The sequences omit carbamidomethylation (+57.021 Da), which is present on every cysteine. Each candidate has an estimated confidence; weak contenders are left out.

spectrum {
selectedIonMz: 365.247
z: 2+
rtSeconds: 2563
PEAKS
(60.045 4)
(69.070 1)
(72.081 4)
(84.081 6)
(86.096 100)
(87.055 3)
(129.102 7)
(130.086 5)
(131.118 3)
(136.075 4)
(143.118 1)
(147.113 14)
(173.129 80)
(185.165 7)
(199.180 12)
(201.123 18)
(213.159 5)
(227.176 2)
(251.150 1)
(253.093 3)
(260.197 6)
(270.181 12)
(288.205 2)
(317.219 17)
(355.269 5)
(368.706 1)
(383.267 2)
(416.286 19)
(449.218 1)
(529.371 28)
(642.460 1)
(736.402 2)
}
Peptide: SLIVGLK (0.99)
Modified residues: none; Formula: C34H64N8O9; Protein's organism: Homo sapiens; Measured neutral mass: 728.479 Da; Order not fixed by the main ion series: none
What each peak is: 60.045 a1; 72.081 immonium V; 84.081 immonium K-NH3; 86.096 immonium L/I; 129.102 y1-H2O; 130.086 y1-NH3; 147.113 y1; 173.129 a2; 185.165 int IV-CO; 199.180 int LI-CO; 201.123 b2; 213.159 int IV; 227.176 int LI; 260.197 y2; 270.181 int IVG; 317.219 y3; 383.267 int LIVG; 416.286 y4; 529.371 y5; 642.460 y6

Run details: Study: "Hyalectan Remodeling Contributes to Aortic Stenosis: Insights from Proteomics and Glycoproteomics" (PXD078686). Organism(s): Homo sapiens. Conditions of this sample: material: aortic valve leaflet; extract: 4 M guanidine hydrochloride extract (core matrisome), deglycosylated. The peptides come from proteins digested with trypsin. Acquisition details: instrument Q Exactive HF, fragmentation HCD.